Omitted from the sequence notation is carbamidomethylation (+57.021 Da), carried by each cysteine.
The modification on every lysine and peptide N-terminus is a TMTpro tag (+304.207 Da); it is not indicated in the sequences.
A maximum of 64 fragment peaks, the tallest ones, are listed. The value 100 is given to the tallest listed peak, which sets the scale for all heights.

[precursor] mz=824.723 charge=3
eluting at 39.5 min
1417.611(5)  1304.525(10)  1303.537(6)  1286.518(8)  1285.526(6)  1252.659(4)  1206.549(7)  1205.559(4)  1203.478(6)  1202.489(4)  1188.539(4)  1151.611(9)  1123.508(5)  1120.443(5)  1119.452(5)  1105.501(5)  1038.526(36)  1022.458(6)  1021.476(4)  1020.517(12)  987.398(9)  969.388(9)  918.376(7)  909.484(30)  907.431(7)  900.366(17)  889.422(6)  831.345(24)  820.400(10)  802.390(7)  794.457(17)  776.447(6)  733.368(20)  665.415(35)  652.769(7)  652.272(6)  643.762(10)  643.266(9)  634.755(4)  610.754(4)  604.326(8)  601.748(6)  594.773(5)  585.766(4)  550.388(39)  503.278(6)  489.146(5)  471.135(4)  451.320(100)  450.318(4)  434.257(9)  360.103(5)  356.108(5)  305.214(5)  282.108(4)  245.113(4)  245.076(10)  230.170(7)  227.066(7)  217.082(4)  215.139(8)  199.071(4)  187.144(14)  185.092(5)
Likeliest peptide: ES[Phospho]TESSNTTIEDEDVK
Posterior probability: 80%
Runners-up: EST[Phospho]ESSNTTIEDEDVK - 15%
Positional isomers that this scan does not fully resolve.
Taxon: Homo sapiens | Precursor neutral mass: 2471.147 Da
Ions assigned (best match):
m/z 451.320: y1
m/z 550.388: y2
m/z 1038.526: y6
m/z 665.415: y3
m/z 909.484: y5
m/z 831.345: b4
m/z 733.368: b4-H3PO4
m/z 794.457: y4
m/z 900.366: b5-H2O
m/z 187.144: int(TI-CO)
m/z 1020.517: y6-H2O
m/z 245.076: int(ED)
m/z 820.400: b5-H3PO4
m/z 1304.525: b9-NH3
m/z 1151.611: y7
m/z 987.398: b6-H2O
m/z 434.257: b1
m/z 604.326: b3-H3PO4
m/z 215.139: int(TI)
m/z 227.066: int(ED-H2O)
m/z 918.376: b5
m/z 907.431: b6-H3PO4
m/z 1203.478: b8-NH3
m/z 776.447: y4-H2O
m/z 503.278: b2-H3PO4
m/z 1303.537: b9-H2O
m/z 305.214: whole tag
m/z 1119.452: b7
m/z 360.103: int(DED)
m/z 1417.611: b10-NH3
m/z 489.146: int(EDED)
m/z 199.071: int(ES-H2O)
m/z 1252.659: y8
m/z 1021.476: b7-H3PO4
m/z 1202.489: b8-H2O
m/z 217.082: int(ES)

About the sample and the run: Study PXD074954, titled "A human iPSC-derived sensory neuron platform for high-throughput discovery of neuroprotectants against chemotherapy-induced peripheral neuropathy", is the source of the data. The sample analysed here came from Homo sapiens. Conditions of this sample: run type: fraction series; extract: Fe-NTA phosphopeptide enrichment; fraction: 5. Digestion: trypsin. The instrument in this experiment was Orbitrap Ascend; ions were fragmented by HCD.